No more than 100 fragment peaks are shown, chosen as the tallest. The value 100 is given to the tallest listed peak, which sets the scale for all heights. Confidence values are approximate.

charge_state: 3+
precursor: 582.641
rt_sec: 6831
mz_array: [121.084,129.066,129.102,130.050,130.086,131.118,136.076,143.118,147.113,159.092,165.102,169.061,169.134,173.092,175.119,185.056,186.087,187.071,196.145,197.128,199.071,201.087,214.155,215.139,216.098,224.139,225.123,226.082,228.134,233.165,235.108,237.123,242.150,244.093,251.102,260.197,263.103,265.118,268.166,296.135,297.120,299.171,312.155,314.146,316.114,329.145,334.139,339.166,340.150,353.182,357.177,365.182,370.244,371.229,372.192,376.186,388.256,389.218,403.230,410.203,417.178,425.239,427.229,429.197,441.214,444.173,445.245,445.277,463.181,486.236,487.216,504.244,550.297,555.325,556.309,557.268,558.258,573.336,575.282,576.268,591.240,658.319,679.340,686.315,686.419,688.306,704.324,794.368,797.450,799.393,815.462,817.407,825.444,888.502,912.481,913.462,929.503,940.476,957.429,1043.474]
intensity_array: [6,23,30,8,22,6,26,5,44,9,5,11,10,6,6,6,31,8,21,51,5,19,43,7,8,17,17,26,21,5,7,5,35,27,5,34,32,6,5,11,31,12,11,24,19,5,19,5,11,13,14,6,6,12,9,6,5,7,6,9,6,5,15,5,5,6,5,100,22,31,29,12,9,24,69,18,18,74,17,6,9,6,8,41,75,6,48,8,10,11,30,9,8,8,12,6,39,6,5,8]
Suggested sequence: QIFDAEINELQGQIK
Conf.: high, 99%
Mods: none | Molecular formula: C77H124N20O26 | Intensity explained: 73% | Bonds covered: 13 of 14 | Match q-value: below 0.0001 | Precursor neutral mass: 1744.901 Da | Order not fixed by the main ion series: Q1-I2
Peak labels: y1 (147.113) | y2 (260.197) | y3 (388.256) | y4 (445.277) | y5 (573.336) | y6 (686.419) | y7 (815.462) | y8 (929.503) | b2 (242.150) | b3 (389.218) | b4 (504.244) | b5 (575.282) | b6 (704.324) | b7 (817.407) | y1-H2O (129.102) | y1-NH3 (130.086) | y3-H2O (370.244) | y3-NH3 (371.229) | y5-NH3 (556.309) | y7-H2O (797.450) | y8-NH3 (912.481) | b2-H2O (224.139) | b2-NH3 (225.123) | b3-NH3 (372.192) | b4-H2O (486.236) | b4-NH3 (487.216) | b5-H2O (557.268) | b5-NH3 (558.258) | b6-H2O (686.315) | b7-H2O (799.393) | b9-NH3 (1043.474) | a2 (214.155) | AE-CO internal (173.092) | QG internal (186.087) | DA internal (187.071) | AE internal (201.087) | NE-CO internal (216.098) | NE-H2O internal (226.082) | IN internal (228.134) | FD-CO internal (235.108) | NE internal (244.093) | FD internal (263.103) | LQG internal (299.171) | QGQ internal (314.146) | DAE internal (316.114) | FDA internal (334.139) | EIN-H2O internal (339.166) | EIN internal (357.177) | IFD internal (376.186) | LQGQ internal (427.229) | DAEI internal (429.197) | FDAE internal (463.181)

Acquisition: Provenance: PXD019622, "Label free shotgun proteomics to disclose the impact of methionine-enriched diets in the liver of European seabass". The sample analysed here came from Dicentrarchus labrax. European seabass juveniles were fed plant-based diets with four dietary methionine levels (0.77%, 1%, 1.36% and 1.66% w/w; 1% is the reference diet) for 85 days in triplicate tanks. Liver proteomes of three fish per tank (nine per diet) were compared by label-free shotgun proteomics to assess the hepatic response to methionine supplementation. The sample: material: liver; time: 85 days of feeding. The proteins had been digested by trypsin. Note that the instrument was Q Exactive.